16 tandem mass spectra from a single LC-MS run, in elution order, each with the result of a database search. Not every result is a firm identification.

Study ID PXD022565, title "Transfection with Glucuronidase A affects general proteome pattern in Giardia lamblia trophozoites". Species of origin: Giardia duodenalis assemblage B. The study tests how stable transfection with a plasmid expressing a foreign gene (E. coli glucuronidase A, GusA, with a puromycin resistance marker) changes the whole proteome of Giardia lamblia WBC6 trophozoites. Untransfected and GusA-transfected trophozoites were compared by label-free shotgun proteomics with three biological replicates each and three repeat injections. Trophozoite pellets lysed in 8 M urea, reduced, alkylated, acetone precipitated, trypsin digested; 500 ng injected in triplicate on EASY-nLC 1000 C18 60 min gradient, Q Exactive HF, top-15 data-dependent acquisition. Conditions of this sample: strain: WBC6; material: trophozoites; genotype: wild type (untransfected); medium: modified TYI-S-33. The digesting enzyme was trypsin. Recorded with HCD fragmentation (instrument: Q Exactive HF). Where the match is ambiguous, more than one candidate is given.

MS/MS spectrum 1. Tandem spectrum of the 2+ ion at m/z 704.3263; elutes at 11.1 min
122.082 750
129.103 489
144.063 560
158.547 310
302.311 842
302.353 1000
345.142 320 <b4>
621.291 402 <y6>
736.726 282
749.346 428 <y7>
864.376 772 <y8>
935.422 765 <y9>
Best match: AGTDKADQSGSQSR
Probability: 90%
Alternatives: none close
Modifications: none
Matched intensity: 39%

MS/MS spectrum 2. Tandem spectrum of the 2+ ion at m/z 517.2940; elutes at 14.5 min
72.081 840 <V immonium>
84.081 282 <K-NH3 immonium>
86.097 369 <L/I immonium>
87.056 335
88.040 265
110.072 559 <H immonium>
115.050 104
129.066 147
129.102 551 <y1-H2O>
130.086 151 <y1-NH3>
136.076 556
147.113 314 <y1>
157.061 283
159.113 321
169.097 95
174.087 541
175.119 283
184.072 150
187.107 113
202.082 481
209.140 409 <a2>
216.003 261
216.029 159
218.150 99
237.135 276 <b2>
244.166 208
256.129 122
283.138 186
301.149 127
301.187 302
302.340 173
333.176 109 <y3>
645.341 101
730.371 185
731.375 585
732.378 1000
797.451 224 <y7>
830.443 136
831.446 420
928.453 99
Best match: HVLTHIGEK
Probability: 90%
Alternatives: none close
Modifications: none
Matched intensity: 34%
Source protein: Calmodulin/ calcium-binding protein/ EF-Hand superfamily protein (QR46_4440, A0A132NND3)
Organism: Giardia duodenalis

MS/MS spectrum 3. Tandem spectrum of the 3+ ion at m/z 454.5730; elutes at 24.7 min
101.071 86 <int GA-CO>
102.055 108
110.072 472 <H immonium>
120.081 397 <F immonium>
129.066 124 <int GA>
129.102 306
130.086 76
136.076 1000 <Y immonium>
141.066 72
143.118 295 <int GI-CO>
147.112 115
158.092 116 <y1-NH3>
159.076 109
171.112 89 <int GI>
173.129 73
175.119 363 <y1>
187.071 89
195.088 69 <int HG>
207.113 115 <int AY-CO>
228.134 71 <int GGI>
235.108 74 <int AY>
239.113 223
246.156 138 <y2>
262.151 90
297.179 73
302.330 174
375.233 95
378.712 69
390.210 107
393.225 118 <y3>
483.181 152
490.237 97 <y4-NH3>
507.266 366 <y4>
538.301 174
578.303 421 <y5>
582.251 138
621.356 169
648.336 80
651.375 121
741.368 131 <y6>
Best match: KHGGIGAYANFAR
Probability: 99%
Alternatives: none close
Modifications: none
Matched intensity: 63%

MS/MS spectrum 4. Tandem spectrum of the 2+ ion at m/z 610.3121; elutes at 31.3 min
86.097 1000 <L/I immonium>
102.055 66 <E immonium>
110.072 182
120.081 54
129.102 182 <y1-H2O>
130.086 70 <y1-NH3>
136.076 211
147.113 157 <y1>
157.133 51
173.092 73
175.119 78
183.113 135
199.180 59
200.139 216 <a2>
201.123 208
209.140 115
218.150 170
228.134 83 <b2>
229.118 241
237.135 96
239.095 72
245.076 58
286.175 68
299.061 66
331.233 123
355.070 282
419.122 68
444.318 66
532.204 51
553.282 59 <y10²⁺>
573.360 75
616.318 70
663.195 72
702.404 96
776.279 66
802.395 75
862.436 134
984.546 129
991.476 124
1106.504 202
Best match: NLESSLDSINK
Probability: 75%
Alternatives: none close

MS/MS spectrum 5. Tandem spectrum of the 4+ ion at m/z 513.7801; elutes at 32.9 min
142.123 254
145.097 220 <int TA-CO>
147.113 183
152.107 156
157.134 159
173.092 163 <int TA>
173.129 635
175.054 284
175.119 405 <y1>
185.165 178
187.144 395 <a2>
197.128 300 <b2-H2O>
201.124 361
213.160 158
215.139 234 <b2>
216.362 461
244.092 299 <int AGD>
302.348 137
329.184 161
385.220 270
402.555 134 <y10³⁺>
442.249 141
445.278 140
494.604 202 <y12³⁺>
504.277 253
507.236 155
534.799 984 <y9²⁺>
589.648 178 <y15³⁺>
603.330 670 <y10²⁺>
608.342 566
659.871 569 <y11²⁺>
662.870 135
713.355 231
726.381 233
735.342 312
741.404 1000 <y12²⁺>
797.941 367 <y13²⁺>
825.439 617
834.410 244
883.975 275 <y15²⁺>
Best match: LTAGDIYLHPQAQEALRR
Probability: 90%
Alternatives: none close
Modifications: none
Matched intensity: 50%
Source protein: non-specific serine/threonine protein kinase (QR46_1327, A0A132NX79)
Organism: Giardia duodenalis

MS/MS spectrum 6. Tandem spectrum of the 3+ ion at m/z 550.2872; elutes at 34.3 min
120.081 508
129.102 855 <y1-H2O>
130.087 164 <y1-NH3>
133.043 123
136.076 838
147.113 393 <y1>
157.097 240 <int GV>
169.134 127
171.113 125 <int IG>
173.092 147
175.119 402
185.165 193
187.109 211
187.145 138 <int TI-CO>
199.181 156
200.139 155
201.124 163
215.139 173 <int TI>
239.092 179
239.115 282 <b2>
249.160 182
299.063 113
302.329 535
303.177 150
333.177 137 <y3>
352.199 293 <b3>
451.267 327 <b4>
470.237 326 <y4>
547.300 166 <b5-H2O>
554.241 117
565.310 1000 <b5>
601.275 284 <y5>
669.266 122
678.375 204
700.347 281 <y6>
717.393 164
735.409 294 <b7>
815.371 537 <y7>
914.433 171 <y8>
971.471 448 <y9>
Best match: HTIVNIGVDVMHADK
Probability: 99%
Alternatives: none close
Modifications: none
Matched intensity: 58%

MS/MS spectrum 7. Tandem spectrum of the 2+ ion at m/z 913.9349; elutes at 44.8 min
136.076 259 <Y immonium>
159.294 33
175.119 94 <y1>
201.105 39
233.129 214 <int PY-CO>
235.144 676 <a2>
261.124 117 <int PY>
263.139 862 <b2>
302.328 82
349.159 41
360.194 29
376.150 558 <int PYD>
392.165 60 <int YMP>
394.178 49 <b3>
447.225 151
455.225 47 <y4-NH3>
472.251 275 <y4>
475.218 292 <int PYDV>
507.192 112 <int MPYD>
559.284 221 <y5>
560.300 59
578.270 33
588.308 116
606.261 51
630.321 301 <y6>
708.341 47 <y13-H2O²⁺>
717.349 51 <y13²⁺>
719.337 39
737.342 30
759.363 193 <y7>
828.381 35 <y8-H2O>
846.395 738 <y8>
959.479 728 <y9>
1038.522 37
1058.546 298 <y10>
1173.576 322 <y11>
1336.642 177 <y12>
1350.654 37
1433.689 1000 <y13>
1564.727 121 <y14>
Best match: VYMPYDVLSEASPAER
Probability: 99%
Alternatives: none close
Modifications: none
Matched intensity: 91%
Source protein: Arginine deiminase (QR46_0147, A0A132P0G3)
Organism: Giardia duodenalis

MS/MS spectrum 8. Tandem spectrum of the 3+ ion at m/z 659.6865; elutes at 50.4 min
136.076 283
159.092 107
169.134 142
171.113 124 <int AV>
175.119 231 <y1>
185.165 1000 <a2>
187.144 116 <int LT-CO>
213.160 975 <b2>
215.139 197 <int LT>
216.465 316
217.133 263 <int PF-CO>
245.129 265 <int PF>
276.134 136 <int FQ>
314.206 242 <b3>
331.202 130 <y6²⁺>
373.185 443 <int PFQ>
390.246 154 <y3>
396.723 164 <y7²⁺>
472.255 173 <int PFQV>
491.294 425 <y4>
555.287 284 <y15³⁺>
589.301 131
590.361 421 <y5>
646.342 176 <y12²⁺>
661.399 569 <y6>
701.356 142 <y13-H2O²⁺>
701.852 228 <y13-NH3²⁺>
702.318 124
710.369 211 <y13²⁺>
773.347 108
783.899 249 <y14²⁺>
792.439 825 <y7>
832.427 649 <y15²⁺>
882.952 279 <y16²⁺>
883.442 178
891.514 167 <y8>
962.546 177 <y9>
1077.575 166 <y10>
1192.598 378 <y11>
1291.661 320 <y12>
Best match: VLTPFQVDDAVMAVTSKR
Probability: 99%
Alternatives: none close
Modifications: none
Matched intensity: 88%

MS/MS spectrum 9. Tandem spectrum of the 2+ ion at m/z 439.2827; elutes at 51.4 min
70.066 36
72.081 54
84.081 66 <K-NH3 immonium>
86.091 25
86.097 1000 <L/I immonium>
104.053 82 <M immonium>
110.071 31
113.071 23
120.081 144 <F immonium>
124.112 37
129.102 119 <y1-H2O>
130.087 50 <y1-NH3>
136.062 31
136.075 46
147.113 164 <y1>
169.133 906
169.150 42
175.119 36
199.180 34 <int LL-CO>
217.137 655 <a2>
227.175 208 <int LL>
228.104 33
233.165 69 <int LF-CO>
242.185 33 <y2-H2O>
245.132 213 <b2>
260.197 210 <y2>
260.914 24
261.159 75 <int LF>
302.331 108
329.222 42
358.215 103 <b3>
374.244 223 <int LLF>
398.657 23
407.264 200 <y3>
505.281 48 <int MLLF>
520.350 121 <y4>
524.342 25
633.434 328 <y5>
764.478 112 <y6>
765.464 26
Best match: LMLLFLK
Probability: 99%
Alternatives: none close
Modifications: none
Matched intensity: 73%
Source protein: Uncharacterized protein (QR46_2134, A0A132NVZ7)
Organism: Giardia duodenalis

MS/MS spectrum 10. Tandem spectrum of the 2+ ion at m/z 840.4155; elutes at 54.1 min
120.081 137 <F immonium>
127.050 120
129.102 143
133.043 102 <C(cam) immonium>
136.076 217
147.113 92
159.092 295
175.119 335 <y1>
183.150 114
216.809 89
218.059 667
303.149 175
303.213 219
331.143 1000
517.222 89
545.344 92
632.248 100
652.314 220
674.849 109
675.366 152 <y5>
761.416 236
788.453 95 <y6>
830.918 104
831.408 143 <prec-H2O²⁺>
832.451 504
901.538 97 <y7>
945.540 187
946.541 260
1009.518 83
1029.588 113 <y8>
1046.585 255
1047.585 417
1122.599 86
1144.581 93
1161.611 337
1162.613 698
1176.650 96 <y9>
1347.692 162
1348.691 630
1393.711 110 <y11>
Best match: ASQGC(+57.02)FQLLNC(+57.02)LLR
Probability: 90%
Alternatives: none close
Modifications: carbamidomethylation on C5 and carbamidomethylation on C11
Matched intensity: 15%
Source protein: Uncharacterized protein (QR46_1926, A0A132NVE3)
Organism: Giardia duodenalis
Probably co-isolated: C(+57.02)GLWDTIASELEKR (2+, m/z 839.42): b2 at 218.059; y2 at 303.213; b3 at 331.143; b4 at 517.222; y4 at 545.344; b5 at 632.248; y6 at 761.416; y7 at 832.451; y8 at 945.540; y9 at 1046.585; y10 at 1161.611; y11 at 1347.692

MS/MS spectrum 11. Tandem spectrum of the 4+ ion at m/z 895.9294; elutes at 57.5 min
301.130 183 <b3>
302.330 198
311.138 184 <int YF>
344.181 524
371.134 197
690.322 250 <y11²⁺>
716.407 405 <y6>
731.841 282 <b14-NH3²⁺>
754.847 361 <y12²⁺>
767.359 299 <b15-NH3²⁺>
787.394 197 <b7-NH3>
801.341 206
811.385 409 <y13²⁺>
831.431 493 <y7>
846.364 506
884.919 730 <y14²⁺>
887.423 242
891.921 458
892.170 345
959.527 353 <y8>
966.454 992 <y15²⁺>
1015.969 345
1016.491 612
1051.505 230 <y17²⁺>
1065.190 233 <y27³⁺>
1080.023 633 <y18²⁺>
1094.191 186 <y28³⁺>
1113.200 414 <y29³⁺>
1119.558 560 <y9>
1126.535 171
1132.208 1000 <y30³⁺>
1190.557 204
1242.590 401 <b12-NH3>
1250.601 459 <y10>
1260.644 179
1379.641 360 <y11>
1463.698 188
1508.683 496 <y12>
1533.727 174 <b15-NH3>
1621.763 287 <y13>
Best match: WGGSFIRPEATGYGAVYFLEEMC(+57.02)KDNNTVIR
Probability: 99%
Alternatives: none close
Modifications: carbamidomethylation on C23
Matched intensity: 71%

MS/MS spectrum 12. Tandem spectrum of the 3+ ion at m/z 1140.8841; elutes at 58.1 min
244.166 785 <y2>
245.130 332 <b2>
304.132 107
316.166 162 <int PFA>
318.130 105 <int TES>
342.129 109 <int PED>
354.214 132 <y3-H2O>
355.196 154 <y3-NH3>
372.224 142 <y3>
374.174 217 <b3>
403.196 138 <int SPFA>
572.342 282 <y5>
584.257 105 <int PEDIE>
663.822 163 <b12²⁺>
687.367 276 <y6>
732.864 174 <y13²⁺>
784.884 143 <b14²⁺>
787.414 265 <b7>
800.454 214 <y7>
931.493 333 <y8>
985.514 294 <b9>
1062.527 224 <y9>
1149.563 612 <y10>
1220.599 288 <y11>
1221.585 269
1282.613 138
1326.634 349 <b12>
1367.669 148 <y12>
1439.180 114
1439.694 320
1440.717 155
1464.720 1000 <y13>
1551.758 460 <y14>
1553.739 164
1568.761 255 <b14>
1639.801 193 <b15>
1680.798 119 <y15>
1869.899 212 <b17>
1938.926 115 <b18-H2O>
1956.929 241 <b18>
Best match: IMEVTGRPTPEDIEATESPFASMMLDSLQPK
Probability: 99%
Alternatives: none close
Modifications: none
Matched intensity: 87%
Source protein: Mitogen-activated protein kinase (QR46_3126, A0A132NS91)
Organism: Giardia duodenalis

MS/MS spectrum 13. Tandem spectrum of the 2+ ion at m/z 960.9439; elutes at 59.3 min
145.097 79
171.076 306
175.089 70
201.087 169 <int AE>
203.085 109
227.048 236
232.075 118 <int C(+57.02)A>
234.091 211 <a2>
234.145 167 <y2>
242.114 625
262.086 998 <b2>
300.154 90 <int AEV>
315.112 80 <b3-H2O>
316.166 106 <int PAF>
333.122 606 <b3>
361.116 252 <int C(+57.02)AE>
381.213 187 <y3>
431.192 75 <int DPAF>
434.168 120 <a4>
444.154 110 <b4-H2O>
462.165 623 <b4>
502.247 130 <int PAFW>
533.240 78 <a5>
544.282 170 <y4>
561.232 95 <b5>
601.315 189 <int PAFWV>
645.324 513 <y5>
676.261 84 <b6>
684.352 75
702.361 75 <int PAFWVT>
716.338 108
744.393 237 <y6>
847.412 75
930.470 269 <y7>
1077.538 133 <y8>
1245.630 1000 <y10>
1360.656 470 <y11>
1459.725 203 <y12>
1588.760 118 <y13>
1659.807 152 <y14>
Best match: TC(+57.02)AEVDPAFWVTYFSK
Probability: 99%
Alternatives: none close
Modifications: carbamidomethylation on C2
Matched intensity: 82%

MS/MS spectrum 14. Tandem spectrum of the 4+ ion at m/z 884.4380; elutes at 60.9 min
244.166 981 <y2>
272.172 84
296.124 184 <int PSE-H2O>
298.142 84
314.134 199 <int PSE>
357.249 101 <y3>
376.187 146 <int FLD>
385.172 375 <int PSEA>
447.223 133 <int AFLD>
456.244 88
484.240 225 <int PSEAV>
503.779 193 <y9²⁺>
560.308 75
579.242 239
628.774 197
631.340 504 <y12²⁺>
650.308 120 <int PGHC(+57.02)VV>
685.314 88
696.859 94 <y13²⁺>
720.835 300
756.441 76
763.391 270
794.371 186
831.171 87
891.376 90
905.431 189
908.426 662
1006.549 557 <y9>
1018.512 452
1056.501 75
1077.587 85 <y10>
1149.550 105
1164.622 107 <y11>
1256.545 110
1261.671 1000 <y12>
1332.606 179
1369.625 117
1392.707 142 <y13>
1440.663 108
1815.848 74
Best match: DVPSEAVYEDEHVLAFLDIMPSAPGHC(+57.02)VVIPK
Probability: 60%
Alternatives: none close

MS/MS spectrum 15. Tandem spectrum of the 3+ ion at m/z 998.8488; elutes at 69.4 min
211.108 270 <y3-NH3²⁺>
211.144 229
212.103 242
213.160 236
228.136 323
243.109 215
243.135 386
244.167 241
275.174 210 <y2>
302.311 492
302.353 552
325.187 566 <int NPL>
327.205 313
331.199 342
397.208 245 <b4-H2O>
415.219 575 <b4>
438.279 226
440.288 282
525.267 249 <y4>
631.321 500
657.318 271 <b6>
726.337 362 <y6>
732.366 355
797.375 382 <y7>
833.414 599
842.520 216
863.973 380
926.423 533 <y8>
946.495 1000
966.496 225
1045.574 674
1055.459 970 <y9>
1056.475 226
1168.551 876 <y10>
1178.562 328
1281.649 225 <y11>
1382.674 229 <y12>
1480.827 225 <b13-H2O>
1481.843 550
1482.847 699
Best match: VDVTQNPLLIEIYNTLIEEANSSYQK
Probability: 90%
Alternatives: none close
Modifications: none
Matched intensity: 39%

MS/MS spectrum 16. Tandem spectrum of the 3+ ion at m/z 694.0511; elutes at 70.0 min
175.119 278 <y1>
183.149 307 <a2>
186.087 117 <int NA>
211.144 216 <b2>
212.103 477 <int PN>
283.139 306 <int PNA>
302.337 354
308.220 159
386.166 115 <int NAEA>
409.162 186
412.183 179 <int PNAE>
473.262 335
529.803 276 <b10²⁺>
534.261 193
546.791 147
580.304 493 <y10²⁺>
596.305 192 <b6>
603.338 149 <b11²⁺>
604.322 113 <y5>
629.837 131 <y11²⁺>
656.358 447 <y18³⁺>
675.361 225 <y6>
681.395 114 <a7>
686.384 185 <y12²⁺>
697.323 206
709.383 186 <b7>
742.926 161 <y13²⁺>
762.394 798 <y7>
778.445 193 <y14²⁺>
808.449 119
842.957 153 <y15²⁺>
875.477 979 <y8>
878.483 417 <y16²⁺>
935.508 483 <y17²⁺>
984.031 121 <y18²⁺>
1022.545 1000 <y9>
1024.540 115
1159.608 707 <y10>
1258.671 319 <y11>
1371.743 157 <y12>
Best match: LPNAEALLVHFLSAMNALR
Probability: 99%
Alternatives: none close
Modifications: none
Matched intensity: 85%